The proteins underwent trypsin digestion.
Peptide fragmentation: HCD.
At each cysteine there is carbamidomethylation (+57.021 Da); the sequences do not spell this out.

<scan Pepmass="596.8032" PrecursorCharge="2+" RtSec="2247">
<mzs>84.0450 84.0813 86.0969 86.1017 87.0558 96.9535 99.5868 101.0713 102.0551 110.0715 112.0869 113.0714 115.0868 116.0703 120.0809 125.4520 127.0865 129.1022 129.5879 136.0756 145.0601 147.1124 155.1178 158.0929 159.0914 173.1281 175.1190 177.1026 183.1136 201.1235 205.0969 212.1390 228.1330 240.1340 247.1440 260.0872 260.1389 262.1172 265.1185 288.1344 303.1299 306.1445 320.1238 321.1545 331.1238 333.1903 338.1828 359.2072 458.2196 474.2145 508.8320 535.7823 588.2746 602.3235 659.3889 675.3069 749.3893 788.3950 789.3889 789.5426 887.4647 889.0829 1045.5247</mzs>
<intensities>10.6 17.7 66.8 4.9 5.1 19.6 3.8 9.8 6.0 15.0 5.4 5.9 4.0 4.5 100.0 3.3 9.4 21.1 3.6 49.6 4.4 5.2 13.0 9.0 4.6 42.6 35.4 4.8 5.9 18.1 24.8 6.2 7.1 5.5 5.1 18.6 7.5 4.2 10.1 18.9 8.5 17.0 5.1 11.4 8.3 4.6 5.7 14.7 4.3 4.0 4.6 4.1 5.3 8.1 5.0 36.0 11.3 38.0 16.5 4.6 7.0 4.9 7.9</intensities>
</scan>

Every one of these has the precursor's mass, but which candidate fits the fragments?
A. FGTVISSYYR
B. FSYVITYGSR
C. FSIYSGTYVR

Answer: A (FGTVISSYYR). b and y ions matched in the spectrum: 9 for A, 2 for B and 2 for C.

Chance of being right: 0.99
Explained peaks: 86.0969 is immonium L/I, 112.0869 is immonium R-NH3, 120.0809 is immonium F, 136.0756 is immonium Y, 158.0929 is y1-NH3, 173.1281 is internal TV-CO, 175.1190 is y1, 177.1026 is a2, 183.1136 is internal TV-H2O, 201.1235 is internal TV, 205.0969 is b2, 288.1344 is b3-H2O, 306.1445 is b3, 321.1545 is y2-NH3, 338.1828 is y2, 588.2746 is y4, 675.3069 is y5, 788.3950 is y6, 887.4647 is y7, 1045.5247 is y9